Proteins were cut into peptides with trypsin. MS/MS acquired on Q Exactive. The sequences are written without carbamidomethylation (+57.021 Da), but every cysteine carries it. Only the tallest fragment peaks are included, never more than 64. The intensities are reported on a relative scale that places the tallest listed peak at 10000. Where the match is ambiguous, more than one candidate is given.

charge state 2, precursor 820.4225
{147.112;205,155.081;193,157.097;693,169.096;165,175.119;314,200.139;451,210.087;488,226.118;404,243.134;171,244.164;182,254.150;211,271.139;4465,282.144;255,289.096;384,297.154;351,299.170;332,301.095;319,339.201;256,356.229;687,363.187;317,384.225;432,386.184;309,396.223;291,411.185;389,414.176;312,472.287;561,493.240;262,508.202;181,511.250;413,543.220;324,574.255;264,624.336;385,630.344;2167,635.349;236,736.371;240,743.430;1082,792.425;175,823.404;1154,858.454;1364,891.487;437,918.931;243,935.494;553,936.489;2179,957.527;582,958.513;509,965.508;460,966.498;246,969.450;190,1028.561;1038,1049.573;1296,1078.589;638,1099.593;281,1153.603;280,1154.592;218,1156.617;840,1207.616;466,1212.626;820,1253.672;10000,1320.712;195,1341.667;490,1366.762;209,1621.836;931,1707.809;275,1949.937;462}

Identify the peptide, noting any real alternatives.
QGIEYILSNQGYVR (high, 99%)

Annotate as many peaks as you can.
y1 +R at 175.119; y6 at 736.371; y7 +S at 823.404; y8 +L at 936.489; y9 +I at 1049.573; y10 +Y at 1212.626; y11 +E at 1341.667; b3 +QGI at 299.170; b3-NH3 at 282.144; b4-NH3 at 411.185; b5-NH3 at 574.255

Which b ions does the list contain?
b3.

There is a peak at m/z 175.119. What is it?
Identity of m/z 175.119: y1 - the last residue (R), charge 1+.

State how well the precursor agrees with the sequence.
The calculated m/z equals 820.4256; accordingly, the error equals -3.7 ppm.

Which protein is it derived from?
Inverted formin-2 (INF2, Q27J81), residues 113 to 126.